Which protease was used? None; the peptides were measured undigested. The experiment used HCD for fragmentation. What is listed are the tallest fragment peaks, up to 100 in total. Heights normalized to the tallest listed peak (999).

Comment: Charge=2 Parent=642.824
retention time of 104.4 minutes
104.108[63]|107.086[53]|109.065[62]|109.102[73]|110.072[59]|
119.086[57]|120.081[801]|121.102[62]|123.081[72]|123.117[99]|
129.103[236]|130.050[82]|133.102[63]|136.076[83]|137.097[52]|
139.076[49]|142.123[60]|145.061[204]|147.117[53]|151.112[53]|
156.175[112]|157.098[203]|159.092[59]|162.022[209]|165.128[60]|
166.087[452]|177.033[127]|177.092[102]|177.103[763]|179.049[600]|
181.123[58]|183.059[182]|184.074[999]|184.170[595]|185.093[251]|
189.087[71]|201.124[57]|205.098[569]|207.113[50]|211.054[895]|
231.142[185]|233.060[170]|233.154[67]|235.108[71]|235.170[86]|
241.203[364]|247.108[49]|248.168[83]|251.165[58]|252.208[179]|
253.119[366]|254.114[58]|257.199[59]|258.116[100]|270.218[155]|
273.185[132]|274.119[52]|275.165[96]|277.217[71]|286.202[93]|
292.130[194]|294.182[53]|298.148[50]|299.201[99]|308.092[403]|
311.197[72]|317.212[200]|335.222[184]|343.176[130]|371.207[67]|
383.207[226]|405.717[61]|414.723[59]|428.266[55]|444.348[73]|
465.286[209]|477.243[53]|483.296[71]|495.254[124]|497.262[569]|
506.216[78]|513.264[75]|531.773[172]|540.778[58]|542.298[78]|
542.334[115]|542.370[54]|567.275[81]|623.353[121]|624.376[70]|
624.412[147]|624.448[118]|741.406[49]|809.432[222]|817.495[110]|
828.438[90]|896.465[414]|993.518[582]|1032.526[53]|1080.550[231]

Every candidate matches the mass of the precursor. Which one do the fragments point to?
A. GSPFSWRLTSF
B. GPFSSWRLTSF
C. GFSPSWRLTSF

Pick C, GFSPSWRLTSF. Matched b and y ions: 7 for A, 6 for B and 12 for C.

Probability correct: 99%
Fragment assignments:
120.08: imm. F
159.09: imm. W
166.09: y1
177.10: a2
205.10: b2
235.11: y2-H2O
253.12: y2
274.12: b3-H2O
292.13: b3
497.26: y8++
531.77: y9-H2O++
540.78: y9++
623.35: y5
741.41: int. PSWRLT
809.43: y6
896.47: y7
993.52: y8
1032.53: b9
1080.55: y9